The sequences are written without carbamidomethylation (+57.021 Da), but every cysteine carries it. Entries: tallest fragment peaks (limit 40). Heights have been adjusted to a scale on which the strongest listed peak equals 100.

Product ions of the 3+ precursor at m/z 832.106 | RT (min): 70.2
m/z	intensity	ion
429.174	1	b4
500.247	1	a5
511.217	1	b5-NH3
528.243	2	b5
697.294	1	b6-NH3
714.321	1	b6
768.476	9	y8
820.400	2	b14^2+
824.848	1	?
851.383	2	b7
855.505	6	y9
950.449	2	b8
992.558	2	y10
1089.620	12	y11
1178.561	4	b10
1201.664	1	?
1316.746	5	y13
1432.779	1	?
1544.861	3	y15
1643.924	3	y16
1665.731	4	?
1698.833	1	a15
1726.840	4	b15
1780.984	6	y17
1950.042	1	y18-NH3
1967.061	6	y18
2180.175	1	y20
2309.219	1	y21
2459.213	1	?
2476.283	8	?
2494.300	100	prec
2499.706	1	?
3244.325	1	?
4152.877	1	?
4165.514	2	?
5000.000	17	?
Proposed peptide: ANENVWHVLDVQPHSPAALAGLR (confidence 99%)
Modifications: none
Formula: C111H172N34O32
Bonds covered: 12 of 22
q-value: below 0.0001
Source protein: PDZ GRASP-type domain-containing protein (XAT740_LOCUS41765, A0A815VQ62)
Protein positions: 109-131
Precursor neutral mass: 2493.296 Da
Order not shown by the fragments: A1-N2, L9-D10, V11-Q12, P16-R23

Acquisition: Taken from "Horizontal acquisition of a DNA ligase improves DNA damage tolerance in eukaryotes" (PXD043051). Taxonomy: Adineta vaga. Sample conditions: material: whole animal soluble protein extract. The digestion used trypsin. The mass spectrometer used for acquisition was timsTOF Pro.